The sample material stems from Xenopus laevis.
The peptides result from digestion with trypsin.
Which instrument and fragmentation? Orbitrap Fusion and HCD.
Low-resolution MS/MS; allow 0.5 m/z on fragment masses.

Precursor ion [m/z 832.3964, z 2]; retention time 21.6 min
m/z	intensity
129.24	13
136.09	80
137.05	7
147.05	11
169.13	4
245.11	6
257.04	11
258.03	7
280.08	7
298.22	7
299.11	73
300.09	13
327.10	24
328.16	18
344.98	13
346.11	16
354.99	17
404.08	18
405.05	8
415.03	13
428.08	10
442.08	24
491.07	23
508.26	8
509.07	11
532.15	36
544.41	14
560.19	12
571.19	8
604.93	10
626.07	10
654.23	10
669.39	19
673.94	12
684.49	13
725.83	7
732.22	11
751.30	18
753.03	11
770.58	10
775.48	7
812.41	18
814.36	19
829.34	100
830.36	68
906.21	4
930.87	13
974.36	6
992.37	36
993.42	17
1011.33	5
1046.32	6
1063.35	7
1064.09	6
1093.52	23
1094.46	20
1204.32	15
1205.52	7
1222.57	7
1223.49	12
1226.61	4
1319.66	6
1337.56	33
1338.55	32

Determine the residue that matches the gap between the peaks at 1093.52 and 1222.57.
A gap of 129.05 fits glutamate (E), residue mass 129.04.

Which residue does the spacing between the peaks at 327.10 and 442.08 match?
With a residue mass of 115.03, aspartate (D) matches the gap of 114.98.

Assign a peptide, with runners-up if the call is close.
YYDETYPTVKEQK
Confidence: 99%
Close rivals: none close

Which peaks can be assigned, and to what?
* 147.05 = y1
* 404.08 = y3
* 532.15 = y4
* 732.22 = y6
* 829.34 = y7
* 992.37 = y8
* 1093.52 = y9
* 1222.57 = y10
* 1337.56 = y11
* 669.39 = y11^2+
* 327.10 = b2
* 442.08 = b3
* 571.19 = b4
* 257.04 = y2-H2O
* 812.41 = y7-NH3
* 974.36 = y8-H2O
* 1319.66 = y11-H2O
* 654.23 = b5-H2O
* 299.11 = a2
* 830.36 = y7 isotope
* 993.42 = y8 isotope
* 1094.46 = y9 isotope
* 1338.55 = y11 isotope

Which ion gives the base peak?
m/z: 829.34 | Ion: y7 | Description: the last 7 residues (PTVKEQK), charge 1+

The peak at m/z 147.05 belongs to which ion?
That's y1 at m/z 147.05, in other words the last residue (K), charge 1+.

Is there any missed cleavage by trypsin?
Cleavage was missed after K10, for a total of 1.

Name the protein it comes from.
Coatomer subunit zeta (XELAEV_18016012mg, A0A974HWP5), residues 30 to 42 (other genes whose proteins hold it: 3).